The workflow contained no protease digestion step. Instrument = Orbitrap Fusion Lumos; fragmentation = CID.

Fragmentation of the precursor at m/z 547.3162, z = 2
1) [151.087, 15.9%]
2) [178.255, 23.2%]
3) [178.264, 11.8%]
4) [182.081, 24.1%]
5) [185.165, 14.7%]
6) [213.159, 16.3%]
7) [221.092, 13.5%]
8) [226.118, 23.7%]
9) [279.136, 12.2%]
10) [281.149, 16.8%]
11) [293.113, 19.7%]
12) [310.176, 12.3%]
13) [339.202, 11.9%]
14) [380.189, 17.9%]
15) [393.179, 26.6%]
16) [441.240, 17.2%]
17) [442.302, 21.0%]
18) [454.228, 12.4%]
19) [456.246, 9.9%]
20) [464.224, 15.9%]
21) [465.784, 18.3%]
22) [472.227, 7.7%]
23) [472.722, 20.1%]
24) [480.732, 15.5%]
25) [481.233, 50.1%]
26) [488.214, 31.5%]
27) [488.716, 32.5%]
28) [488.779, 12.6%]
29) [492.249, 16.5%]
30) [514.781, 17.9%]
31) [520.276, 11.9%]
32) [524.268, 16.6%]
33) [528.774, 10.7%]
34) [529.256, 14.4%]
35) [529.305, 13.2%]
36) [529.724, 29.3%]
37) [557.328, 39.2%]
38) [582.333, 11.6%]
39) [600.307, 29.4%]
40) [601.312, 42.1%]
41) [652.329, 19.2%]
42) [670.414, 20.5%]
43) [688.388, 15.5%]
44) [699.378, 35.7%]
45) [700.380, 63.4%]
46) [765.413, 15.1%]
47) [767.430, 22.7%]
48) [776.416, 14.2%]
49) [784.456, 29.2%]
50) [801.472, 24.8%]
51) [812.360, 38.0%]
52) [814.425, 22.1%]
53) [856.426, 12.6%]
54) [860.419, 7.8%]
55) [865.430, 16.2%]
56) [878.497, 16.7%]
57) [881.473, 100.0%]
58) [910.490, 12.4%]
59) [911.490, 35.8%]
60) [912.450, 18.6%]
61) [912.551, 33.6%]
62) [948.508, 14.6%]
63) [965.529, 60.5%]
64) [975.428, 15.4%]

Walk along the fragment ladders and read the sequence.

A precursor at m/z 547.3162 with charge 2+ means a neutral mass of 1092.618 Da.

y ions in order from the C-terminus, measured from water plus a proton (19.018):
y1 182.081: +163.063 = Y
y2 310.176: +128.095 = K
y? 652.329: +342.153 = unidentified residues
y? 765.413: +113.084 = L/I
y? 878.497: +113.084 = L/I
y? 965.529: +87.032 = S
Interval from the last y ion to the full peptide (MH+): 128.10 = K

b ions, from the N-terminus, starting at a proton (1.007):
b? 442.302: +441.295 = unidentified residues
b? 557.328: +115.026 = D
b? 670.414: +113.086 = L/I
b? 784.456: +114.042 = N
b? 912.551: +128.095 = K
Delta mass, final b ion to full peptide (MH+ minus water): 163.06 = Y

KSLLDLNKY, calculated mass 1092.618 Da, is the peptide that was matched. The masses do not tell L from I, so that choice is not read from the ladders.

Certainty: very high, 99%
Peaks accounted for: {"y1+ +Y": 182.08, "y2+ +K": 310.18, "y5+ +DLN": 652.33, "y6+ +L": 765.41, "y7+ +L": 878.50, "y8+ +S": 965.53, "b4+": 442.30, "b5+ +D": 557.33, "b6+ +L": 670.41, "b7+ +N": 784.46, "b8+ +K": 912.55, "y4-NH3+": 520.28, "y8-NH3+": 948.51, "b7-NH3+": 767.43, "internal LDLN": 456.25}